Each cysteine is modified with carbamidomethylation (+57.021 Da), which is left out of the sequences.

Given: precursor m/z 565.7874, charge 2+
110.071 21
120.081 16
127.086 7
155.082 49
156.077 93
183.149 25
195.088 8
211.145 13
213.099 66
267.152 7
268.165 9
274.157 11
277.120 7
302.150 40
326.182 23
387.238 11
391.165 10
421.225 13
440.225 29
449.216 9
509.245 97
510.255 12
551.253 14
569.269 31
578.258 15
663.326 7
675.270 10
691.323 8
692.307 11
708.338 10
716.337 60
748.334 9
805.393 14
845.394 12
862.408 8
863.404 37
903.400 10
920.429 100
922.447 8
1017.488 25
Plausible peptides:
1. LPGFFENLGH | very strong
PTMs: none
Elemental formula: C54H75N13O14
Intensity explained: 87%
Backbone bonds with an ion: 9 of 9
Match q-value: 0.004
Neutral mass: 1129.560 Da
Termini: one end was not made by the enzyme
Peak labels: imm(H) 110.071, imm(F) 120.081, int PG-CO 127.086, int PG 155.082, y1 156.077, a2 183.149, y2-H2O 195.088, b2 211.145, y2 213.099, b3 268.165, int FE 277.120, int PGF 302.150, y3 326.182, y4 440.225, int PGFF 449.216, y9^2 509.245, y5-H2O 551.253, y5 569.269, int PGFFE 578.258, int PGFFEN 692.307, y6 716.337, b7 805.393, y7-H2O 845.394, y7 863.404, y8-NH3 903.400, y8 920.429, y9 1017.488

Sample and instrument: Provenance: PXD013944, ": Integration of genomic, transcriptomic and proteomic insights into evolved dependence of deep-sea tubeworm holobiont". Metaproteomic profiling of the symbiont-bearing trophosome of a methane-seep tubeworm, integrated with symbiont genome and holobiont transcriptome data, to study host-symbiont interdependence. Trophosome tissue from three individuals served as replicates; there are no experimental treatment groups. Experimental condition: organism: Paraescarpia echinospica with endosymbiont; material: trophosome; setting: deep-sea cold seep. Digestion enzyme: trypsin. Which instrument? LTQ Orbitrap.